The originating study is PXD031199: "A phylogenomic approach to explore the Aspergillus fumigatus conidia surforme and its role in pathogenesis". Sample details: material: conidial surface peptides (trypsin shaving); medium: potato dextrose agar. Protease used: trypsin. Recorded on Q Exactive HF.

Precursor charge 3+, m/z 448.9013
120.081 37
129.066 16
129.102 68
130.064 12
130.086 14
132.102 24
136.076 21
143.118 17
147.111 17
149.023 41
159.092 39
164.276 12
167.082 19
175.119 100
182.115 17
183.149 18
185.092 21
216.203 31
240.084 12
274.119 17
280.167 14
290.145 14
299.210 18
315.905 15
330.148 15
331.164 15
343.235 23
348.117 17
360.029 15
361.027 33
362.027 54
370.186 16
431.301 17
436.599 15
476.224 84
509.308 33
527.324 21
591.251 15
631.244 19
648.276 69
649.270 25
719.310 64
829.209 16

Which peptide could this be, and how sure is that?
KTIPSVAGDWDR (high, 99%)

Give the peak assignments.
129.066 AG internal, 159.092 immonium W, 167.082 PS-H2O internal, 175.119 y1, 185.092 PS internal, 290.145 y2, 343.235 b3, 476.224 y3, 509.308 b5-H2O, 527.324 b5, 591.251 y4, 631.244 y5-NH3, 648.276 y5, 719.310 y6